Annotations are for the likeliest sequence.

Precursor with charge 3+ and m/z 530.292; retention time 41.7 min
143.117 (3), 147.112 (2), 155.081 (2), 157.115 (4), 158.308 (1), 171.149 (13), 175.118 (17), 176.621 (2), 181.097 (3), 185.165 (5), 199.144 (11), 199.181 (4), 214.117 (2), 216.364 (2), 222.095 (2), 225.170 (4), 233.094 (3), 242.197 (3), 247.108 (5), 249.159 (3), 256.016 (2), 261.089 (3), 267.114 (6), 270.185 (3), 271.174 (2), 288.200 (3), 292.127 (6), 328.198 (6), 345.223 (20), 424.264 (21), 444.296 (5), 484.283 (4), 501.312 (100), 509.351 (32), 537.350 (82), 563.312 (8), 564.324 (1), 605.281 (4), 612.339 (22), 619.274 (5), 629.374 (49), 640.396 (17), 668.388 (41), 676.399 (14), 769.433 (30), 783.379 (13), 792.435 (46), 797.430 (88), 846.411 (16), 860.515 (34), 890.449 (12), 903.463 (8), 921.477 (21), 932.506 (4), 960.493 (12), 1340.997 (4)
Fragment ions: 155.08 = int. PG, 175.12 = y1, 214.12 = int. GVG, 233.09 = int. ME-CO, 242.20 = a2, 261.09 = int. ME, 271.17 = y2-NH3, 288.20 = y2, 292.13 = int. YQ, 328.20 = y3-NH3, 345.22 = y3, 424.26 = b4, 444.30 = y4, 484.28 = y5-NH3, 501.31 = y5, 509.35 = a5, 537.35 = b5, 612.34 = y6-NH3, 629.37 = y6, 640.40 = a6, 668.39 = b6, 769.43 = a7, 792.44 = y7, 797.43 = b7, 903.46 = y8-H2O, 921.48 = y8, 960.49 = b8
Best match: RLPGLMEYQGVGLR - confident
Modified residues: none; Calculated monoisotopic mass: 1587.8555 Da; Intensity explained: 77%; Cleavages seen: 10 of 13; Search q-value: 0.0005; Observed mass: 1587.854 Da; Peptide ends: one end was not made by the enzyme; Residues whose order the peaks leave open: R1-G4

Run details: The sample was obtained from Arabidopsis thaliana. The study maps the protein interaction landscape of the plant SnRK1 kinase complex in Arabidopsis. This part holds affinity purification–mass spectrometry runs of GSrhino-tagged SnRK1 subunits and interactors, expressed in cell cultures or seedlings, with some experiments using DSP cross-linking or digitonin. Enzyme: trypsin.